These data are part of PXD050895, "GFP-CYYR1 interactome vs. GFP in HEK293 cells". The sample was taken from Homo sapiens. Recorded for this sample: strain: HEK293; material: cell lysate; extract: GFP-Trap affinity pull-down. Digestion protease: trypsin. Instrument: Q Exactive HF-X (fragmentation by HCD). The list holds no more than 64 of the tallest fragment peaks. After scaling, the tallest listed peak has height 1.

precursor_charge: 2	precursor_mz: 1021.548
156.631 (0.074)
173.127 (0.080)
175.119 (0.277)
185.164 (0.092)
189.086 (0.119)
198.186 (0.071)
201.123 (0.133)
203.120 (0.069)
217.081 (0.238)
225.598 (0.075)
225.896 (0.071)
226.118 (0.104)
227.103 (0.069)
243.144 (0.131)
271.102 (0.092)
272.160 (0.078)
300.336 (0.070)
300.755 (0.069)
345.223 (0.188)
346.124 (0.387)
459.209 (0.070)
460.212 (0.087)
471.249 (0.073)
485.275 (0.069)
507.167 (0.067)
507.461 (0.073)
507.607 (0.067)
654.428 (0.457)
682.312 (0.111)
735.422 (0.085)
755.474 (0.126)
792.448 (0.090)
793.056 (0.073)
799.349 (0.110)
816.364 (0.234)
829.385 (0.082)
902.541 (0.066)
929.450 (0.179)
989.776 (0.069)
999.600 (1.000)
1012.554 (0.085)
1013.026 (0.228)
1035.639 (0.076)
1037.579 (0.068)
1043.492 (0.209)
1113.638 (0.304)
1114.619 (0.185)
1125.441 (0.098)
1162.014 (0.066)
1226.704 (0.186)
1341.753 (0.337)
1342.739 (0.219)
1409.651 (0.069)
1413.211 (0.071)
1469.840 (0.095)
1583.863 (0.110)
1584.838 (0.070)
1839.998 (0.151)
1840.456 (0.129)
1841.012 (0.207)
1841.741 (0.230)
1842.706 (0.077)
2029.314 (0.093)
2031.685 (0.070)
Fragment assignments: {"175.119": "y1 +R", "345.223": "y3 +GI", "654.428": "y6 +PLV", "755.474": "y7 +T", "902.541": "y8 +F", "999.600": "y9 +P", "1113.638": "y10 +N", "1226.704": "y11 +L", "1341.753": "y12 +D", "1469.840": "y13 +K", "735.422": "y13^2", "1583.863": "y14 +N", "792.448": "y14^2", "217.081": "b2 +SE", "346.124": "b3 +E", "459.209": "b4 +L", "816.364": "b7 +NKD", "929.450": "b8 +L", "1043.492": "b9 +N", "799.349": "b7-NH3", "189.086": "a2", "1012.554": "prec-H2O^2", "1013.026": "prec-NH3^2", "243.144": "internal-NK"}
Leading candidate: SEELNKDLNPFTPLVGIR
Assignment confidence: 0.99
PTMs: none
Formula: C91H148N24O29
Calculated mass: 2041.0844 Da
From protein: Threonylcarbamoyl-AMP synthase (YRDC, Q86U90)
Taxon: Homo sapiens
Precursor neutral mass: 2041.081 Da